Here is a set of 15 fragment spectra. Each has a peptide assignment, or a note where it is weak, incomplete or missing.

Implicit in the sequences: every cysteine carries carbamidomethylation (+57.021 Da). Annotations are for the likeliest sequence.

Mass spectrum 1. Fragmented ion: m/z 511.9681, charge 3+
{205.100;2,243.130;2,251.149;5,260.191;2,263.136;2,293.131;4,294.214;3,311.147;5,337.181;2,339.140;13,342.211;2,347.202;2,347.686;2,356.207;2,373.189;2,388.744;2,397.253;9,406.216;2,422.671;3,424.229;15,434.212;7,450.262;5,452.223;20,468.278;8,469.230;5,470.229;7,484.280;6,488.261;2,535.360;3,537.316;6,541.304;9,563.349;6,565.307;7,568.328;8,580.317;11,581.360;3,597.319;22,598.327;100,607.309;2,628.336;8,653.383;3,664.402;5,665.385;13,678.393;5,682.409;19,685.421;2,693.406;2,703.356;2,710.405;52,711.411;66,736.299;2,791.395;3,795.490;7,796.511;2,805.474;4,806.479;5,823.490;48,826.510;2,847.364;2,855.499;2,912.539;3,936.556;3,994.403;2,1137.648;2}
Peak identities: no ion series assigned
Candidate sequences: unassigned

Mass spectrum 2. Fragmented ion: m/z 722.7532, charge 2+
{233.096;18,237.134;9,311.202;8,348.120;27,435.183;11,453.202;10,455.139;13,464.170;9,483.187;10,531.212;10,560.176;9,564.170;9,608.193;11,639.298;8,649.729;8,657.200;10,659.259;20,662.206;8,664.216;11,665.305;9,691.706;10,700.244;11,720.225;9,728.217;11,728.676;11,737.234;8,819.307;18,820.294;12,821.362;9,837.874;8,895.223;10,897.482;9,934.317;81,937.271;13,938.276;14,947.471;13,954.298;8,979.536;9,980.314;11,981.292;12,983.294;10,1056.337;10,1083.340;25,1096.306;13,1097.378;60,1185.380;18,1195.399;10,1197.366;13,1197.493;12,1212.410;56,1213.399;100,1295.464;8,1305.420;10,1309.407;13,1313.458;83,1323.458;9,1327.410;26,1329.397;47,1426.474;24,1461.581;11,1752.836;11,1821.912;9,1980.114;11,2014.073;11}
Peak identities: y5 at 659.259, y6 at 819.307, y7 at 934.317, y8 at 1097.378, y9 at 1212.410, y10 at 1313.458, b2 at 233.096, b3 at 348.120, b7 at 937.271, b9 at 1213.399, b10 at 1327.410, y9-17 at 1195.399, y10-18 at 1295.464, b5-18 at 608.193, b10-18 at 1309.407, a9 at 1185.380, b7 13C at 938.276
Candidate sequences:
1. MTDYDCEFENV plus a sodium ion in place of a proton (+21.982 Da), site not determined, probability 90%

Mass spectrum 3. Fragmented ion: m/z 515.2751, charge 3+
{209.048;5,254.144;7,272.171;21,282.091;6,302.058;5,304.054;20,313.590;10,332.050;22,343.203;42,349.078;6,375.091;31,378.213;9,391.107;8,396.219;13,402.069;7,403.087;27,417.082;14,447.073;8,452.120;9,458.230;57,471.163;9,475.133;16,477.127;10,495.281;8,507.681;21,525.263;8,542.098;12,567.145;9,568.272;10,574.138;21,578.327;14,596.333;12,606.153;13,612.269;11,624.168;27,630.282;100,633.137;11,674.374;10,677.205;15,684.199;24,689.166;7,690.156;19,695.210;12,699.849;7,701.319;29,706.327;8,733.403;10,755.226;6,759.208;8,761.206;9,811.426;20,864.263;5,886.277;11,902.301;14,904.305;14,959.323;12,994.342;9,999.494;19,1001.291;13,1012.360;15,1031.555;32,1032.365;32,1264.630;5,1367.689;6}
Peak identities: y6 at 674.374, y7 at 811.426, y9^2 at 525.263, b4 at 396.219, b5 at 495.281, b6 at 596.333, b7 at 733.403, b9 at 999.494, b4-18 at 378.213, b6-18 at 578.327
Candidate sequences:
1. QALT(-18.01)VTHHELTSPK, probability 35%
2. other, probability 65%

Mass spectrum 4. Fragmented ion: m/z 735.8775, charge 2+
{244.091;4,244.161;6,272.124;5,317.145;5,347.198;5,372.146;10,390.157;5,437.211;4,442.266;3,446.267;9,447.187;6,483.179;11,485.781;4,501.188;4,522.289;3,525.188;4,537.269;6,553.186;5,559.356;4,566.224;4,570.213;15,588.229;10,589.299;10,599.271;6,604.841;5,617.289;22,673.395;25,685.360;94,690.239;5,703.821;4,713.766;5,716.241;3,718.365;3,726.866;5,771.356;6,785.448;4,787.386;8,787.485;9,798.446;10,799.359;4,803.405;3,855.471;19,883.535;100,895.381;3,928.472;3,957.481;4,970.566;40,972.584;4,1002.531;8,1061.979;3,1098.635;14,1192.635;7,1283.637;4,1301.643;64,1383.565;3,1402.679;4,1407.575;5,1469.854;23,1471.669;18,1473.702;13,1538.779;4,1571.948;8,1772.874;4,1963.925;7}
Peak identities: y3 at 347.198, y4 at 446.267, y5 at 559.356, y6 at 673.395, y8 at 883.535, y8^2 at 442.266, y9 at 970.566, y9^2 at 485.781, y10 at 1098.635, b2 at 244.091, b4 at 501.188, b5 at 588.229, b4-18 at 483.179, b5-18 at 570.213, b8-17 at 895.381, precursor-18^2 at 726.866, int(NQ(+0.98)Q) at 372.146
Candidate sequences:
1. ENQ(+0.98)QSPINIVTAR, probability 65%
2. EN(+0.98)QQSPINIVTAR, probability 20%
3. ENQQ(+0.98)SPINIVTAR, probability 10%

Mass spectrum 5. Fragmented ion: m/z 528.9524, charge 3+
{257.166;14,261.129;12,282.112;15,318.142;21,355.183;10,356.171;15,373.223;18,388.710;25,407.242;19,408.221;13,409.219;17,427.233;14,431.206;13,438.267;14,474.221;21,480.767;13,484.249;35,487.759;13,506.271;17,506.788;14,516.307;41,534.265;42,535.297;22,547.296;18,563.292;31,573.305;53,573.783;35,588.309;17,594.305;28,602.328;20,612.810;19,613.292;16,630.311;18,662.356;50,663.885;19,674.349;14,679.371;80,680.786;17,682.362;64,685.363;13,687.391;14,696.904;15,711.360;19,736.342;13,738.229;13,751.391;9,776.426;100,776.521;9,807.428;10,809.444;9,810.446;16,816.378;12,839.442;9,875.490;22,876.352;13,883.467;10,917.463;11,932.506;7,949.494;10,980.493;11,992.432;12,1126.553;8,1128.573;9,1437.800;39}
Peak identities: y5 at 516.307, y6 at 679.371, y7 at 776.426, y8 at 875.490, y9^2 at 506.788, y14 at 1437.800, b6 at 573.305, b8 at 809.444, b11 at 1126.553, y6-17 at 662.356, y13-17^2 at 682.362, b5-18 at 484.249, b14-17^2 at 711.360, int(PYG) at 318.142, int(TAHV) at 409.219
Candidate sequences:
1. FGT(-18.01)ITAHVPYGIAQK, probability 45%
2. FGTIT(-18.01)AHVPYGIAQK, probability 40%
3. other, probability 15%

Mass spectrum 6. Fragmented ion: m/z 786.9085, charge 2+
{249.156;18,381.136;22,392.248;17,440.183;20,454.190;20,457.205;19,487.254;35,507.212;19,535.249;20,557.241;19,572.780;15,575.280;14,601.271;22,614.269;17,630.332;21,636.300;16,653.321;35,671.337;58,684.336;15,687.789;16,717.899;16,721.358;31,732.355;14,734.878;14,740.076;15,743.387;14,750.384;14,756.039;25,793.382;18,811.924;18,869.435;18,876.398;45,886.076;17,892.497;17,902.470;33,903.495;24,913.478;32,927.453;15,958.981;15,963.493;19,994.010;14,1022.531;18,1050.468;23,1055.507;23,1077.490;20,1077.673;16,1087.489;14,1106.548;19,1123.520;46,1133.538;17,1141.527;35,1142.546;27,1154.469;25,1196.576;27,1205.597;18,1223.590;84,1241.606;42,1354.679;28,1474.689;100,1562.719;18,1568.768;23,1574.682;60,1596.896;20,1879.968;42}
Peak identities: y9 at 902.470, b7 at 671.337, b9 at 869.435, b11 at 1055.507, b12 at 1142.546, b13 at 1241.606, b14 at 1354.679, b7-18 at 653.321, b8-18 at 750.384, b13-18 at 1223.590
Candidate sequences:
1. LGPSQSTPTGESVISI, probability 80%
2. other, probability 20%

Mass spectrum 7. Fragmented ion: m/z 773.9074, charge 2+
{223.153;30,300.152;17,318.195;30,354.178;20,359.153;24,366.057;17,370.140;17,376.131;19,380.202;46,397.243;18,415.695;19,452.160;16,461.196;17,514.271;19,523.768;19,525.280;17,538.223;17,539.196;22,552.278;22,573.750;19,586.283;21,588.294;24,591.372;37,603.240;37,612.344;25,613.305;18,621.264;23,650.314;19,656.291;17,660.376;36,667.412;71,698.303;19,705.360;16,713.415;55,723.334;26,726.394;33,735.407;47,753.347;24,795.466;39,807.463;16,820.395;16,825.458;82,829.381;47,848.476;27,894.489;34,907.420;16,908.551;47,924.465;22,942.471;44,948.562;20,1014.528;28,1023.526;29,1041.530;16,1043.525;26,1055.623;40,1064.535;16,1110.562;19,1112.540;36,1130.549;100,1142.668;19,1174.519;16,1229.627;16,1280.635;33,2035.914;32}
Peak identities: y6 at 667.412, y7 at 795.466, y8 at 908.551, y9 at 1055.623, y10 at 1142.668, b10 at 1130.549, b11 at 1229.627, b10-18 at 1112.540, b12-17^2 at 650.314
Candidate sequences:
1. STSESFIQHIVSLV, probability 99%
Molecular formula: C69H111N17O23

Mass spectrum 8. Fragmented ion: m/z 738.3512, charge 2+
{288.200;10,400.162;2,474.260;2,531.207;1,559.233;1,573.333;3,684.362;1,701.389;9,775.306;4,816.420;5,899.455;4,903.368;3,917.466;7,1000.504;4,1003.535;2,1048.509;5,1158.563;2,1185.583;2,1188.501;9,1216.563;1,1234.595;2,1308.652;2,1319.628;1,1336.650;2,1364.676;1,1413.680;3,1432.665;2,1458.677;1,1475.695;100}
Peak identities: no ion series assigned
Candidate sequences: not identified

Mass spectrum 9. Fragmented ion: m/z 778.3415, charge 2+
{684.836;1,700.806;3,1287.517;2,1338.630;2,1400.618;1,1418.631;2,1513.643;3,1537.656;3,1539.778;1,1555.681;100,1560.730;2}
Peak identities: y11 at 1338.630, b11 at 1287.517, b12 at 1400.618, b12^2 at 700.806, precursor at 1555.681
Candidate sequences:
1. GCKATCLCEGKIH + a sodium ion in place of a proton (+21.982 Da) (site open), probability 40%
2. other, probability 60%

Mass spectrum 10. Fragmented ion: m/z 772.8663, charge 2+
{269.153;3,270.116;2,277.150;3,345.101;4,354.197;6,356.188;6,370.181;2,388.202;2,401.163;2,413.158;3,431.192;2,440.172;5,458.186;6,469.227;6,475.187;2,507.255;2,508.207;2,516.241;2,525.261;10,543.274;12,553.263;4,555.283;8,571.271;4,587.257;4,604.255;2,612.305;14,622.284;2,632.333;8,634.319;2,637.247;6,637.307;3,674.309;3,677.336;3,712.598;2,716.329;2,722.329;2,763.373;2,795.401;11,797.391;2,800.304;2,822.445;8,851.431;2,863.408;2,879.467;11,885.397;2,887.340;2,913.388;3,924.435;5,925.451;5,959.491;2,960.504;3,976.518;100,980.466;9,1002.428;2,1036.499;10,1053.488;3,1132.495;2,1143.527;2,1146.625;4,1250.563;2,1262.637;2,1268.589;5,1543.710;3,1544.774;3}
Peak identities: y2 at 269.153, y3 at 356.188, y5 at 632.333, y6 at 795.401, y7 at 924.435, y10 at 1268.589, b2 at 277.150, b7 at 913.388, y10-18 at 1250.563, b5-17 at 604.255
Candidate sequences:
1. YITDQEYIYSIH, probability 80%
2. other, probability 20%

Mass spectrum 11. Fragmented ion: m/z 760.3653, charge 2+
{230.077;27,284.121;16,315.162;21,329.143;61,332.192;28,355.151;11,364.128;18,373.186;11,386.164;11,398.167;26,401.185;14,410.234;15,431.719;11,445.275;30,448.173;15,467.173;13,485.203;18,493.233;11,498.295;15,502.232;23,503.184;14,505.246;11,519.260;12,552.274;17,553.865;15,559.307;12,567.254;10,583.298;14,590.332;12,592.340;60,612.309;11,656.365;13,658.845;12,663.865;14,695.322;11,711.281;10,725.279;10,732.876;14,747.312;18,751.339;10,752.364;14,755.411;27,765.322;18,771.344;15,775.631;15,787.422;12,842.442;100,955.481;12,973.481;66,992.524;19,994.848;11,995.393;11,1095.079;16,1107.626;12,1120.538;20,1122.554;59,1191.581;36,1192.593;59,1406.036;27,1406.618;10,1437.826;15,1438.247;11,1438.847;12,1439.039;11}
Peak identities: y3 at 332.192, y4 at 445.275, y5 at 592.340, y6 at 755.411, y7 at 842.442, y8 at 973.481, y9 at 1120.538, y10 at 1191.581, b2 at 230.077, b3 at 329.143, b7 at 765.322, y3-17 at 315.162, y8-18 at 955.481, b7-18 at 747.312
Candidate sequences:
1. N(+0.98)NVAFMSYFLQGK, probability 80%
2. NN(+0.98)VAFMSYFLQGK, probability 20%

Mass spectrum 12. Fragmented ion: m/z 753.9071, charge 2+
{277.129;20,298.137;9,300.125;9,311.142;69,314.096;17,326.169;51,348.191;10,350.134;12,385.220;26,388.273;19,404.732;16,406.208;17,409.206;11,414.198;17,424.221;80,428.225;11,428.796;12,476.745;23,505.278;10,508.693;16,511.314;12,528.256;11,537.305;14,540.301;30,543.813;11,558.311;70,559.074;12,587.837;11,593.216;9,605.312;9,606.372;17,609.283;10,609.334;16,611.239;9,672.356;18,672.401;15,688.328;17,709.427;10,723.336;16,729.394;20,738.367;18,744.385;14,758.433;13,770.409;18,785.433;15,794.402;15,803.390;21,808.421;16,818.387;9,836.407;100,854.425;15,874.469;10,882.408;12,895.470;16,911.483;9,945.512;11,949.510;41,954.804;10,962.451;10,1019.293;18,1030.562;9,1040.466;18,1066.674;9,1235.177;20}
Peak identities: y5 at 558.311, y7 at 758.433, b2 at 311.142, b3 at 424.221, b4 at 537.305, b7 at 836.407, b8 at 949.510, y5-18 at 540.301, b3-18 at 406.208, a7 at 808.421, int(LPD) at 326.169
Candidate sequences:
1. YFILPDSLPLDTL, probability 99%
Molecular formula: C73H111N13O21

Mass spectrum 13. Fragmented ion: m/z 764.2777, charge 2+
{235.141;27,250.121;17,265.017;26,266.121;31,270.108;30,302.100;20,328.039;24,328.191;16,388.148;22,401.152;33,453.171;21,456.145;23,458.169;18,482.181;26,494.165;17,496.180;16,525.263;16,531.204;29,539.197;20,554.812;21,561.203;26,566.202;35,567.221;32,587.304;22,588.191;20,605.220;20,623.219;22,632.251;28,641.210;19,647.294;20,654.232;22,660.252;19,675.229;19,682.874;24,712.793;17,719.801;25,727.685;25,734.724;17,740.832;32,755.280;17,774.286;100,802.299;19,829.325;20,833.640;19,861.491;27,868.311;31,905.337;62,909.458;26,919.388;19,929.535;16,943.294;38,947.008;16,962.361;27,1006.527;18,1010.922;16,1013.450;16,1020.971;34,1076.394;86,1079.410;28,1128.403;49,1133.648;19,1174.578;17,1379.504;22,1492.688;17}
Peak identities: y7 at 566.202, y8 at 623.219, y11 at 868.311, b3 at 270.108, b4 at 401.152, b5 at 458.169, b7 at 660.252, b9 at 774.286, b10 at 905.337, b11 at 962.361, b13 at 1076.394, a7 at 632.251, precursor-18^2 at 755.280
Candidate sequences:
1. DPGMGAMGGMGGGMGGGM, probability 90%
Molecular formula: C57H94N18O21S5

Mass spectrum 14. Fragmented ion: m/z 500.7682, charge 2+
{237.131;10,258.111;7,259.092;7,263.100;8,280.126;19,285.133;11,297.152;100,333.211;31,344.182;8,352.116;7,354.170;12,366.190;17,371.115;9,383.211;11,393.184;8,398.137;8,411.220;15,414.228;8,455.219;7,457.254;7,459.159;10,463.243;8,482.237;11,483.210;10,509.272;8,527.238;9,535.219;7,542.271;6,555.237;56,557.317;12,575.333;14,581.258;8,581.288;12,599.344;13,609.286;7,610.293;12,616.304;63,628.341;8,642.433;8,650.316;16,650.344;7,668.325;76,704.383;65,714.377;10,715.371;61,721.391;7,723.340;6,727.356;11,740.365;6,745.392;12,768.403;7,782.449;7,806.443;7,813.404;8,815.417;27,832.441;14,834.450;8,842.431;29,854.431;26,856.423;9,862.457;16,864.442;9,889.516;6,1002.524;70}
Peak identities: y3 at 333.211, y5 at 575.333, y6 at 704.383, y7 at 832.441, b3 at 297.152, b5 at 555.237, b6 at 668.325, b8 at 854.431, y6-17^2 at 344.182, y7-17 at 815.417, y8-18^2 at 457.254, b3-17 at 280.126, b6-18 at 650.316, int(EE) at 259.092
Candidate sequences:
1. S(-18.01)VQEEIVSK, probability 85%
2. other, probability 15%
Molecular formula: C43H73N11O16

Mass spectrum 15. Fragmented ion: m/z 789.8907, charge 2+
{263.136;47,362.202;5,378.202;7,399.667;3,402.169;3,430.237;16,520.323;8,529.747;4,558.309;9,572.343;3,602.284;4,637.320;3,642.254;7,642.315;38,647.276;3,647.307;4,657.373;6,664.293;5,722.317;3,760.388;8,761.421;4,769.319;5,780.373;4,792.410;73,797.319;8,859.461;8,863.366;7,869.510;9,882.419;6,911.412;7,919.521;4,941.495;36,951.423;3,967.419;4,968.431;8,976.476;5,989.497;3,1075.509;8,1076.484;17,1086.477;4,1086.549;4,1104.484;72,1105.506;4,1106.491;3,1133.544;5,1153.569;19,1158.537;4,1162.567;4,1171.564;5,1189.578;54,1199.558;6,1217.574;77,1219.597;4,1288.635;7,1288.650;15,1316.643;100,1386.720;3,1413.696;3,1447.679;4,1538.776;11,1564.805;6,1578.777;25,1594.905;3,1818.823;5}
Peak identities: y2 at 263.136, y3 at 362.202, y8 at 919.521, b8 at 797.319, b10 at 967.419, b11 at 1104.484, b12 at 1217.574, b13 at 1316.643, b14 at 1413.696, b7-18 at 642.254, b11-18 at 1086.477, b12-18 at 1199.558, a11 at 1076.484, a12 at 1189.578, a13 at 1288.635
Candidate sequences:
1. GPSSEAMHLGHLVPF, probability 95%
Molecular formula: C71H107N19O20S

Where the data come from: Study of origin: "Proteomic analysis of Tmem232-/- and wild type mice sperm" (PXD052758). The origin of the sample is Mus musculus. The proteins were cleaved with trypsin. The peptides were measured on timsTOF Pro. Processing: isotope clusters collapsed and converted to charge 1; other peaks left as measured.